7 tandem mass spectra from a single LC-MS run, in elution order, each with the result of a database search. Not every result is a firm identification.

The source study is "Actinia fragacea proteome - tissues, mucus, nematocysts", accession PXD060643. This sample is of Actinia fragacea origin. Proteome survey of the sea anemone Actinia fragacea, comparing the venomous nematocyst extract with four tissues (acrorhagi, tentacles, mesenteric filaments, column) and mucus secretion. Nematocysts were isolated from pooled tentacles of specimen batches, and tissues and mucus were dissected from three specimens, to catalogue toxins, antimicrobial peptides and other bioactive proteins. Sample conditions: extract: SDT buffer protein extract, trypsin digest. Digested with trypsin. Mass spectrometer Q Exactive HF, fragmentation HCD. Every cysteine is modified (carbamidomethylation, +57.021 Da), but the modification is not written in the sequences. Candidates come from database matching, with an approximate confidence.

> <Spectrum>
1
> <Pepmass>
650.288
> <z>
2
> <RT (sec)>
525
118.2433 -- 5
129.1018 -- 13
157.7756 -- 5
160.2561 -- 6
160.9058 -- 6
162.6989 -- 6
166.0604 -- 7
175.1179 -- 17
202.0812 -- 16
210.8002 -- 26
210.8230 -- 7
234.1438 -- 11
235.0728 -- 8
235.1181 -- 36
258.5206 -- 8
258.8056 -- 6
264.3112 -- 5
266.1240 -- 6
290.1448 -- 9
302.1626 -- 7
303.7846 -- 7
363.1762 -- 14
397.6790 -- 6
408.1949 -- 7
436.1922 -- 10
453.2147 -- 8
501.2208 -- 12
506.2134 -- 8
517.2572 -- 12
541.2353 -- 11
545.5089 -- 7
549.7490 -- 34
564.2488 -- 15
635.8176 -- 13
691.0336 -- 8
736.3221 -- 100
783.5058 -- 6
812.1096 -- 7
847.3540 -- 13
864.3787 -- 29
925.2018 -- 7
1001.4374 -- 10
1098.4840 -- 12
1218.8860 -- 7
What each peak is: 175.1179 (y_1+), 290.1448 (y_2+), 736.3221 (y_6+), 864.3787 (y_7+), 1001.4374 (y_8+), 501.2208 (y_8++), 1098.4840 (y_9+), 549.7490 (y_9++), 202.0812 (b_2+), 436.1922 (b_4+), 564.2488 (b_5+), 847.3540 (y_7-NH3+), 541.2353 (y_9-NH3++), 408.1949 (a_4+), 235.1181 (internal PH), 266.1240 (internal HQ), 363.1762 (internal PHQ)
ID: SNPHQPGYEDR, probability 99%
Formula: C54H78N18O20
Monoisotopic mass: 1298.5640 Da
Cleavages seen: 6 of 10
Order taken from the database: S1-N2, P6-E9

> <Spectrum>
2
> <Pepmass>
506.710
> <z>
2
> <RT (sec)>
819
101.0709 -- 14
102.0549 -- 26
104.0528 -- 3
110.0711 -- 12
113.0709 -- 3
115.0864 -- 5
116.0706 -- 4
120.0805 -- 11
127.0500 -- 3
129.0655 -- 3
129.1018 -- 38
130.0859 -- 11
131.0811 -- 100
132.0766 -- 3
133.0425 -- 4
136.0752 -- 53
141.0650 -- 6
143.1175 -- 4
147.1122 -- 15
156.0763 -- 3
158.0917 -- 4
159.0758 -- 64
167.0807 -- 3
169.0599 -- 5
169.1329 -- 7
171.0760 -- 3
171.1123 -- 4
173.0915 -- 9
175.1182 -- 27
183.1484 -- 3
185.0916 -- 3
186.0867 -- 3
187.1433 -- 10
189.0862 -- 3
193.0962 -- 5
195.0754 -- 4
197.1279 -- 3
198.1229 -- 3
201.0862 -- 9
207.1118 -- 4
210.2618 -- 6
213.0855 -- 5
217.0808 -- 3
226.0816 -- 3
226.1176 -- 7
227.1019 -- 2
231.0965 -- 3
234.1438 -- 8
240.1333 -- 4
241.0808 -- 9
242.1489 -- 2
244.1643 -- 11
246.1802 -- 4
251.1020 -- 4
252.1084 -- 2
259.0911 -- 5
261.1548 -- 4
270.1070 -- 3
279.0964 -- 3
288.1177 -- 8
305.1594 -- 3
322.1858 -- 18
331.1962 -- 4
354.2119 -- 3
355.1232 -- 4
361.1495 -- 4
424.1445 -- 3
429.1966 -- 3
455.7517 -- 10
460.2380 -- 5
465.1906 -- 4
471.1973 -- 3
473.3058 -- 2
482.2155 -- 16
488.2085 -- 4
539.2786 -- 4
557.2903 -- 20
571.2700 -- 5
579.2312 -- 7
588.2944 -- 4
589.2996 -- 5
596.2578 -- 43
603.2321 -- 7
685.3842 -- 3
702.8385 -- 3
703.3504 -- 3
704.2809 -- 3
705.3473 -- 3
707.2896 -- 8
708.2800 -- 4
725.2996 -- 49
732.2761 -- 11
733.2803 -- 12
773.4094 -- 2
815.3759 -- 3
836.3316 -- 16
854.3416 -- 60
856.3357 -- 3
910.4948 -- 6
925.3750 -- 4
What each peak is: 175.1182 (y_1+), 322.1858 (y_2+), 482.2155 (y_3+), 596.2578 (y_4+), 725.2996 (y_5+), 854.3416 (y_6+), 925.3750 (y_7+), 159.0758 (b_2+), 288.1177 (b_3+), 158.0917 (y_1-NH3+), 305.1594 (y_2-NH3+), 465.1906 (y_3-NH3+), 579.2312 (y_4-NH3+), 707.2896 (y_5-H2O+), 708.2800 (y_5-NH3+), 836.3316 (y_6-H2O+), 141.0650 (b_2-H2O+), 270.1070 (b_3-H2O+), 131.0811 (a_2+), 173.0915 (internal AE-CO), 201.0862 (internal AE), 231.0965 (internal EE-CO), 241.0808 (internal EE-H2O), 259.0911 (internal EE), 102.0549 (imm E), 120.0805 (imm F), 133.0425 (imm C(cam))
ID: SAEENCFR, probability 99%
Formula: C40H61N13O16S
Monoisotopic mass: 1011.4080 Da
Cleavages seen: 7 of 7
Order taken from the database: none

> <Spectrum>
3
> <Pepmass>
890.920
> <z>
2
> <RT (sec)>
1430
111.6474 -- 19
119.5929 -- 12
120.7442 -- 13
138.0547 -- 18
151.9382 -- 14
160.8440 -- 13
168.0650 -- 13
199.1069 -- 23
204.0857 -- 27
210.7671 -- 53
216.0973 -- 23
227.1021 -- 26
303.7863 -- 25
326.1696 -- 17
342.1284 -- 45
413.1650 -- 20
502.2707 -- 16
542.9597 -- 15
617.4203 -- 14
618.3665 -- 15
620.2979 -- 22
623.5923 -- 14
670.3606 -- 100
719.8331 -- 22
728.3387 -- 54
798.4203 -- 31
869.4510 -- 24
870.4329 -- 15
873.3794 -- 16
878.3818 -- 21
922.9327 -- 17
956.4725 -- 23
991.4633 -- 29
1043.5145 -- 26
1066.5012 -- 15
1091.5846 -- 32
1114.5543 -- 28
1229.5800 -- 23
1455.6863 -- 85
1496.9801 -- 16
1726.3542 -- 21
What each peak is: 502.2707 (y_5+), 670.3606 (y_7+), 798.4203 (y_8+), 869.4510 (y_9+), 956.4725 (y_10+), 1043.5145 (y_11+), 1114.5543 (y_12+), 1229.5800 (y_13+), 1455.6863 (y_15+), 728.3387 (y_15++), 227.1021 (b_2+), 326.1696 (b_3+), 719.8331 (y_15-NH3++), 199.1069 (a_2+), 342.1284 (internal PED), 413.1650 (internal PEDA)
ID: EPVPEDASSAQPAAAQGR, probability 99%
Formula: C73H117N23O29
Monoisotopic mass: 1779.8388 Da
Cleavages seen: 10 of 17
Order taken from the database: E1-P2, P4-E5, P12-A13, A14-R18

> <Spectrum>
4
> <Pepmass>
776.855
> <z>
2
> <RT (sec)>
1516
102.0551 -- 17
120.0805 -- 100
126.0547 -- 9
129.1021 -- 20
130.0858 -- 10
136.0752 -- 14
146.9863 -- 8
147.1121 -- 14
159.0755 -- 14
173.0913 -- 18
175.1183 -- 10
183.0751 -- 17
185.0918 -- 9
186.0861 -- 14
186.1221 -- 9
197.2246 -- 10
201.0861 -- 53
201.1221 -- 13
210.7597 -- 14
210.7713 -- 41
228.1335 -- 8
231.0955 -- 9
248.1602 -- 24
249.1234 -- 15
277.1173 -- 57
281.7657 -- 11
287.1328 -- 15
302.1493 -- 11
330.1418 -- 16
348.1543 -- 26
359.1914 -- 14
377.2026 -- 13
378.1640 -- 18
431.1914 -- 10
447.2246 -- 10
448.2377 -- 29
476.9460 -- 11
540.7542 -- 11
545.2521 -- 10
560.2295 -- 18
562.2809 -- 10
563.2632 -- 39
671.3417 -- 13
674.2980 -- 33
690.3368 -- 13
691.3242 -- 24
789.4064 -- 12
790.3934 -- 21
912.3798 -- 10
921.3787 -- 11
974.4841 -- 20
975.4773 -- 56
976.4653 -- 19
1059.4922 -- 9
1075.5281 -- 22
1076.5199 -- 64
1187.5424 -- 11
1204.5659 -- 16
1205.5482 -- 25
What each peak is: 147.1121 (y_1+), 248.1602 (y_2+), 377.2026 (y_3+), 448.2377 (y_4+), 563.2632 (y_5+), 691.3242 (y_6+), 790.3934 (y_7+), 975.4773 (y_9+), 1076.5199 (y_10+), 1205.5482 (y_11+), 201.0861 (b_2+), 348.1543 (b_3+), 129.1021 (y_1-H2O+), 130.0858 (y_1-NH3+), 359.1914 (y_3-H2O+), 545.2521 (y_5-H2O+), 674.2980 (y_6-NH3+), 1059.4922 (y_10-NH3+), 1187.5424 (y_11-H2O+), 183.0751 (b_2-H2O+), 330.1418 (b_3-H2O+), 560.2295 (b_5-H2O+), 102.0551 (a_1+), 173.0913 (a_2+), 159.0755 (internal TG), 186.0861 (internal GQ), 228.1335 (internal QV), 231.0955 (internal ET), 249.1234 (internal FE-CO), 277.1173 (internal FE), 287.1328 (internal TGQ), 378.1640 (internal FET), 120.0805 (imm F)
ID: EAFETGQVQN(deam)AETK, probability 80% / EAFETGQVQ(deam)NAETK, probability 20%

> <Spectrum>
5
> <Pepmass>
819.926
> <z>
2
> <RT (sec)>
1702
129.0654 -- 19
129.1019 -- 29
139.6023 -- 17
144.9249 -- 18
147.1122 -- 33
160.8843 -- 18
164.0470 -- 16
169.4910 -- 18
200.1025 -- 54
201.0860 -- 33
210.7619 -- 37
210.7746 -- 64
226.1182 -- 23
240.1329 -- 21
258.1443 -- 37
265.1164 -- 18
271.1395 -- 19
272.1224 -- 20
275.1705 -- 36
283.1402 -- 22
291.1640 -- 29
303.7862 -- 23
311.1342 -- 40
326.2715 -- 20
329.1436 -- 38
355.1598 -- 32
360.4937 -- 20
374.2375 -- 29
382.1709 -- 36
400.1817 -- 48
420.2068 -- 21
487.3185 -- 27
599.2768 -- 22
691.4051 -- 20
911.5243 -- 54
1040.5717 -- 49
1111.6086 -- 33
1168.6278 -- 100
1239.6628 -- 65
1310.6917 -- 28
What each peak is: 147.1122 (y_1+), 275.1705 (y_2+), 374.2375 (y_3+), 487.3185 (y_4+), 911.5243 (y_9+), 1040.5717 (y_10+), 1111.6086 (y_11+), 1168.6278 (y_12+), 1239.6628 (y_13+), 1310.6917 (y_14+), 129.0654 (b_2+), 200.1025 (b_3+), 329.1436 (b_4+), 400.1817 (b_5+), 599.2768 (b_8+), 129.1019 (y_1-H2O+), 258.1443 (y_2-NH3+), 311.1342 (b_4-H2O+), 382.1709 (b_5-H2O+), 201.0860 (internal AE), 271.1395 (internal AAGA), 272.1224 (internal AEA)
ID: AGAEAAGAEGGPNVIVQK, probability 99%
Formula: C69H115N21O25
Monoisotopic mass: 1637.8373 Da
Cleavages seen: 12 of 17
Order taken from the database: A1-G2, G10-V14

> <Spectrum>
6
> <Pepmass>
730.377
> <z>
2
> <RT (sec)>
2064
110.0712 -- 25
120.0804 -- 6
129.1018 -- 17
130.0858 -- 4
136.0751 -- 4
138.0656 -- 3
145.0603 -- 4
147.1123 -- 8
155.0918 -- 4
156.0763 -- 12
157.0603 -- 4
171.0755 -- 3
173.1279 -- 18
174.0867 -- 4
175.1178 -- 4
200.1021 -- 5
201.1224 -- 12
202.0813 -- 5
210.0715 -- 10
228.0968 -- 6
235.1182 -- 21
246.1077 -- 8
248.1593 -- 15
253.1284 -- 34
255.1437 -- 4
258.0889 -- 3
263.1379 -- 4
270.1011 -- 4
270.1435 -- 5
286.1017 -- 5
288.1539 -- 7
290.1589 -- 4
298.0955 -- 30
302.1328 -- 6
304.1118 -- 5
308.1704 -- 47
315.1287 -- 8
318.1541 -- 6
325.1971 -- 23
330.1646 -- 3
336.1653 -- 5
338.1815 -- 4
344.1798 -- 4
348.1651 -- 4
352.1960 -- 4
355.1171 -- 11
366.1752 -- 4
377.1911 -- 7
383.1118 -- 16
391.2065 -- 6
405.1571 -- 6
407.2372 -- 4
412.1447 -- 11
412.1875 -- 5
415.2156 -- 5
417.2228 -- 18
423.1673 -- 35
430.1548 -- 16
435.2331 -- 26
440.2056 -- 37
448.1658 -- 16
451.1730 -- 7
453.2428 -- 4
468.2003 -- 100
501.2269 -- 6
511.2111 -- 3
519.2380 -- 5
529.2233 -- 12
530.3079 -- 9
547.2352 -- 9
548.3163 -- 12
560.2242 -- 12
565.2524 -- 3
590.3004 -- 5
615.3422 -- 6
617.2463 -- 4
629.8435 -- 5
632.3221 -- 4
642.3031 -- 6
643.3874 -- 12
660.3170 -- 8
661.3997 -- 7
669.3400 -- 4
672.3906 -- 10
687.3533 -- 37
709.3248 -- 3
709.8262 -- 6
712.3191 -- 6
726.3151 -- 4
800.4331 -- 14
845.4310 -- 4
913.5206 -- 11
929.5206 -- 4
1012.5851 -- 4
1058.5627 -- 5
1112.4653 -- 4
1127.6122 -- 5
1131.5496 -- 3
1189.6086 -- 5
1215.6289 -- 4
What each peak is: 156.0763 (y_1+), 253.1284 (y_2+), 352.1960 (y_3+), 453.2428 (y_4+), 590.3004 (y_5+), 687.3533 (y_6+), 800.4331 (y_7+), 913.5206 (y_8+), 1012.5851 (y_9+), 1127.6122 (y_10+), 145.0603 (b_2+), 246.1077 (b_3+), 448.1658 (b_5+), 547.2352 (b_6+), 660.3170 (b_7+), 138.0656 (y_1-H2O+), 235.1182 (y_2-H2O+), 435.2331 (y_4-H2O+), 669.3400 (y_6-H2O+), 228.0968 (b_3-H2O+), 315.1287 (b_4-H2O+), 430.1548 (b_5-H2O+), 529.2233 (b_6-H2O+), 642.3031 (b_7-H2O+), 1189.6086 (b_12-H2O+), 519.2380 (a_6+), 632.3221 (a_7+), 286.1017 (internal TSD-H2O), 302.1328 (internal SDV), 304.1118 (internal TSD), 318.1541 (internal PHT-H2O), 336.1653 (internal PHT), 338.1815 (internal HTV), 415.2156 (internal SDVI), 110.0712 (imm H)
ID: SGTSDVILPHTVPH, probability 99%
Formula: C64H102N18O21
Monoisotopic mass: 1458.7467 Da
Cleavages seen: 12 of 13
Order taken from the database: S1-G2

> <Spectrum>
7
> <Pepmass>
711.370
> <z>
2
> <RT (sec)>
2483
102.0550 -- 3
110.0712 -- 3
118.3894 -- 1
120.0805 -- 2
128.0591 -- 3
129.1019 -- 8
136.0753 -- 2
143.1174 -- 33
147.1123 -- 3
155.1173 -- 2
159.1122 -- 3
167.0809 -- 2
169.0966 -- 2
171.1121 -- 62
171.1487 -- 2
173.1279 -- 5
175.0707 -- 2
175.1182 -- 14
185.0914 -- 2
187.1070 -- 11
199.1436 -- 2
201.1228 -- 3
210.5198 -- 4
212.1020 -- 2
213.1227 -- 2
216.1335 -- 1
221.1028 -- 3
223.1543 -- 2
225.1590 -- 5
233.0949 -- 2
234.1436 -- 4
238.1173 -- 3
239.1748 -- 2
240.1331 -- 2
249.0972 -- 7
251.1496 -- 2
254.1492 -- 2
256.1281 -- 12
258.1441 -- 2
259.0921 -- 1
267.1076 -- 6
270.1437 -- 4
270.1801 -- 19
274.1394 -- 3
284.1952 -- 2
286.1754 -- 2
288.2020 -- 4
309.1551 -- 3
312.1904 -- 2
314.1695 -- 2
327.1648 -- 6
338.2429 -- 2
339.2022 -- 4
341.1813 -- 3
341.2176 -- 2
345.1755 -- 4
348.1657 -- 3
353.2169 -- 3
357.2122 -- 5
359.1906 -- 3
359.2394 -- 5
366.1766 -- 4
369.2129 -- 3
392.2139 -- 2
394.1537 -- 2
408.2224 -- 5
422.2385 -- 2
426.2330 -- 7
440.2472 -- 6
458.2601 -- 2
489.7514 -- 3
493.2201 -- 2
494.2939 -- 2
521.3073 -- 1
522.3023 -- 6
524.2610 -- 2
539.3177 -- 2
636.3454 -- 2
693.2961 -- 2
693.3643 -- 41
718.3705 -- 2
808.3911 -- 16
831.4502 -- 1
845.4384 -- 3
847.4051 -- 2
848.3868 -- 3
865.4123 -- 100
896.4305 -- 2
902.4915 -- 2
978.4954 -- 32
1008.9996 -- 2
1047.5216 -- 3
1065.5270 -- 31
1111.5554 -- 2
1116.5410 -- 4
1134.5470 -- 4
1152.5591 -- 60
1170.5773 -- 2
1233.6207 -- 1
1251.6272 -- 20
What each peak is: 175.1182 (y_1+), 288.2020 (y_2+), 359.2394 (y_3+), 522.3023 (y_4+), 636.3454 (y_5+), 693.3643 (y_6+), 808.3911 (y_7+), 865.4123 (y_8+), 978.4954 (y_9+), 489.7514 (y_9++), 1065.5270 (y_10+), 1152.5591 (y_11+), 1251.6272 (y_12+), 171.1121 (b_2+), 270.1801 (b_3+), 357.2122 (b_4+), 1134.5470 (b_12+), 848.3868 (y_8-NH3+), 1047.5216 (y_10-H2O+), 524.2610 (y_10-H2O++), 1233.6207 (y_12-H2O+), 339.2022 (b_4-H2O+), 426.2330 (b_5-H2O+), 539.3177 (b_6-H2O+), 143.1174 (a_2+), 159.1122 (internal VS-CO), 169.0966 (internal VS-H2O), 171.1487 (internal VV-CO), 173.1279 (internal SL-CO), 175.0707 (internal SS), 187.1070 (internal VS), 199.1436 (internal VV), 201.1228 (internal SL), 240.1331 (internal SLG-H2O), 256.1281 (internal VSS-H2O), 258.1441 (internal SLG), 274.1394 (internal VSS), 286.1754 (internal VVS), 345.1755 (internal SSLG), 136.0753 (imm Y)
ID: AVVSSLGN(deam)GNYAIR, probability 99%
Formula: C61H100N18O21
Monoisotopic mass: 1420.7310 Da
Cleavages seen: 12 of 13
Order taken from the database: A1-V2